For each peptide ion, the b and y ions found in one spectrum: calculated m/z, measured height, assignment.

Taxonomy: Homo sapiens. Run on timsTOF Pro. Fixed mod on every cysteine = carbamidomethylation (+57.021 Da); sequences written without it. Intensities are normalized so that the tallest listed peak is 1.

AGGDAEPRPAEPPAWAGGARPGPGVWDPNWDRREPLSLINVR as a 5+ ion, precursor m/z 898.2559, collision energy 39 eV
501.194 [0.770](b6) 574.770 [0.858](b12²⁺) 676.910 [0.682](y11²⁺) 701.430 [0.425](y6) 734.423 [0.814](y12²⁺) 754.348 [1.000](b8)
933.011 [0.407](y15²⁺) 1051.480 [0.230](b11) 1083.564 [0.460](y17²⁺) 1133.098 [0.469](y18²⁺) 1148.533 [0.628](b12) 1245.586 [0.230](b13)
1316.623 [0.301](b14)

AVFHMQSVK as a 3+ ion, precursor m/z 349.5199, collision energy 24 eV
333.213 [0.768](y3) 365.189 [1.000](y6²⁺) 461.272 [0.527](y4) 592.312 [0.634](y5) 729.371 [0.714](y6) 876.440 [0.562](y7)

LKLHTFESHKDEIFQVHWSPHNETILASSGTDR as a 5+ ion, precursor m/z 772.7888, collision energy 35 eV
347.162 [0.347](y7²⁺) 355.270 [0.291](b3) 391.194 [0.239](y3) 448.215 [0.470](y4) 460.246 [0.275](y9²⁺) 492.329 [0.422](b4)
535.247 [0.351](y5) 611.341 [0.418](b10²⁺) 622.279 [0.279](y6) 693.316 [1.000](y7) 789.917 [0.179](b13²⁺) 806.400 [0.482](y8)
869.488 [0.271](b7) 885.924 [0.506](y16²⁺) 919.484 [0.359](y9) 927.481 [0.275](b15²⁺) 956.520 [0.271](b8) 977.015 [0.135](b16²⁺)
1020.532 [0.275](y10)

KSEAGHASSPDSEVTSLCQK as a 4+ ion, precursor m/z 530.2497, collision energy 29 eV
435.202 [0.923](y3) 534.241 [0.747](b11²⁺) 548.286 [0.406](y4) 577.757 [0.747](b12²⁺) 610.294 [0.472](b6) 635.318 [0.824](y5)
642.279 [1.000](b13²⁺) 719.330 [0.604](y13²⁺) 736.366 [0.945](y6) 768.363 [0.835](b8) 835.434 [0.209](y7) 855.396 [0.604](b9)
964.477 [0.286](y8)

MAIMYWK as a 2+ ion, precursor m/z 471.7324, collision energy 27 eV
316.169 [0.727](b3) 333.192 [0.648](y2) 496.255 [0.750](y3) 627.296 [0.766](y4) 740.380 [0.312](y5) 811.417 [1.000](y6)

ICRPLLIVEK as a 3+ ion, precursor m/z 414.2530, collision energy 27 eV
215.615 [0.120](b3²⁺) 264.142 [0.104](b4²⁺) 274.122 [0.063](b2) 276.155 [0.107](y2) 320.684 [0.083](b5²⁺) 375.224 [0.124](y3)
377.226 [0.115](b6²⁺) 406.268 [0.070](y7²⁺) 430.223 [0.194](b3) 484.319 [0.119](y8²⁺) 488.308 [0.177](y4) 527.276 [0.466](b4)
564.334 [0.367](y9²⁺) 601.392 [0.055](y5) 640.360 [1.000](b5) 714.476 [0.073](y6) 753.444 [0.584](b6) 811.529 [0.064](y7)
866.528 [0.094](b7) 965.596 [0.052](b8) 967.630 [0.095](y8)

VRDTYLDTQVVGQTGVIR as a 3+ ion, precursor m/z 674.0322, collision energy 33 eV
256.177 [0.030](b2) 288.203 [0.047](y2) 337.203 [0.005](y6²⁺) 371.204 [0.044](b3) 374.703 [0.068](b6²⁺) 387.271 [0.045](y3)
415.248 [0.069](y8²⁺) 432.217 [0.061](b7²⁺) 444.293 [0.139](y4) 464.782 [0.096](y9²⁺) 472.251 [0.098](b4) 482.740 [0.158](b8²⁺)
528.812 [0.075](y10²⁺) 545.341 [0.356](y5) 546.770 [0.078](b9²⁺) 596.304 [0.118](b10²⁺) 635.315 [0.281](b5) 645.838 [0.055](b11²⁺)
673.399 [0.192](y6) 730.421 [1.000](y7) 748.399 [0.229](b6) 817.413 [0.044](b15²⁺) 829.489 [0.643](y8) 863.426 [0.277](b7)
928.557 [0.146](y9) 964.473 [0.039](b8) 1056.616 [0.036](y10) 1092.532 [0.212](b9) 1157.664 [0.006](y11) 1191.600 [0.069](b10)
1272.691 [0.041](y12) 1290.669 [0.039](b11)

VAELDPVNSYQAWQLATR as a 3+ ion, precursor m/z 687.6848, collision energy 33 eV
300.155 [0.522](b3) 347.204 [0.493](y3) 387.716 [0.574](y6²⁺) 413.239 [0.323](b4) 460.288 [0.956](y4) 528.266 [1.000](b5)
588.346 [0.596](y5) 625.319 [0.353](b6) 724.388 [0.360](b7) 767.394 [0.441](y13²⁺) 774.426 [0.618](y6) 845.463 [0.588](y7)
925.463 [0.360](b9) 973.521 [0.507](y8) 1088.526 [0.603](b10) 1136.585 [0.346](y9) 1337.660 [0.198](y11)

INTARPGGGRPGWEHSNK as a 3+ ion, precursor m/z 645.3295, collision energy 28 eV
348.188 [0.447](y3) 614.289 [0.279](y5) 725.371 [1.000](b14²⁺) 837.416 [0.358](b16²⁺) 853.927 [0.458](y16²⁺) 857.390 [0.221](y7)
894.438 [0.437](b17²⁺) 910.949 [0.653](y17²⁺)

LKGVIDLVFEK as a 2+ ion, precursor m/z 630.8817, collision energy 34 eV
276.155 [1.000](y2) 398.276 [0.839](b4) 423.224 [0.258](y3) 522.292 [0.677](y4) 626.387 [0.548](b6) 635.376 [0.742](y5)
863.487 [0.097](y7) 1019.577 [0.903](y9)

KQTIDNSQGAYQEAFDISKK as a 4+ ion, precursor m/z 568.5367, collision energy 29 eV
257.161 [0.438](b2) 275.208 [0.368](y2) 358.208 [0.493](b3) 362.240 [0.757](y3) 369.213 [0.549](y6²⁺) 394.201 [1.000](b7²⁺)
404.732 [0.604](y7²⁺) 458.230 [0.493](b8²⁺) 471.293 [0.611](b4) 475.324 [0.646](y4) 533.282 [0.819](y9²⁺) 586.320 [0.681](b5)
590.351 [0.667](y5) 614.814 [0.771](y10²⁺) 650.333 [0.910](y11²⁺) 667.820 [0.340](b12²⁺) 678.843 [0.368](y12²⁺) 700.362 [0.493](b6)
737.419 [0.312](y6) 742.873 [0.139](y13²⁺) 787.394 [0.486](b7) 808.456 [0.833](y7) 937.499 [0.500](y8) 955.450 [0.417](b17²⁺)
1065.557 [0.569](y9)

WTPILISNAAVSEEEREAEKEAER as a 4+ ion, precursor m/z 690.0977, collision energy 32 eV
288.134 [1.000](b2) 375.199 [0.521](y3) 504.241 [0.604](y4) 559.283 [0.639](y9²⁺) 611.355 [0.604](b5) 632.336 [0.562](y5)
688.326 [0.597](y11²⁺) 752.847 [0.458](y12²⁺) 796.363 [0.688](y13²⁺) 832.416 [0.153](y7) 845.898 [0.292](y14²⁺) 881.416 [0.931](y15²⁺)
916.935 [0.549](y16²⁺) 973.956 [0.528](y17²⁺) 1017.472 [0.500](y18²⁺) 1074.014 [0.354](y19²⁺) 1130.556 [0.569](y20²⁺) 1640.817 [0.062](b15)